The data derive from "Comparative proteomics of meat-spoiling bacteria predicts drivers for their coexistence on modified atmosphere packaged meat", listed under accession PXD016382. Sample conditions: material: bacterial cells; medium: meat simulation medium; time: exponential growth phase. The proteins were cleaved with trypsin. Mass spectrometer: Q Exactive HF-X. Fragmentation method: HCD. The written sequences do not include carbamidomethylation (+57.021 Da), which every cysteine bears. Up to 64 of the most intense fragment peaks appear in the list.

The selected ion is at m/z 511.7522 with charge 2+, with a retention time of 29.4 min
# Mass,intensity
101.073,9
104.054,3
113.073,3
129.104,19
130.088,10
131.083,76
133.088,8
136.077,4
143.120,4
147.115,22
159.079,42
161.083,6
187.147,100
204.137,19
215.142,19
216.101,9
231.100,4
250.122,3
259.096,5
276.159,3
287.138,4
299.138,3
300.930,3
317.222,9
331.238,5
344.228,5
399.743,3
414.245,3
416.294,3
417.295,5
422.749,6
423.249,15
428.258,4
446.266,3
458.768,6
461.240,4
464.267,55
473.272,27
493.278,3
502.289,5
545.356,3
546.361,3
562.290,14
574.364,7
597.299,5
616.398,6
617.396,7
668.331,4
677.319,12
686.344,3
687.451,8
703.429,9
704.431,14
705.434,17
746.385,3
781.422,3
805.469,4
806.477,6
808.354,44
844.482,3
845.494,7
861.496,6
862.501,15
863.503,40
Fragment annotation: 104.05 immonium M | 129.10 y1-H2O | 130.09 y1-NH3 | 147.12 y1 | 187.15 a2 | 215.14 b2 | 216.10 int. TGG | 276.16 y2 | 287.14 int. TGGA | 461.24 y5 | 562.29 y6 | 677.32 y7 | 808.35 y8
Peptide: TIMDTGGAEK - 0.99
Chemical formula: C41H71N11O17S | Monoisotopic mass: 1021.4750 Da | Mass error: +14.5 ppm | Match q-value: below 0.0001 | Measured neutral mass: 1021.490 Da | Order not fixed by the main ion series: T1-I2, G6-A8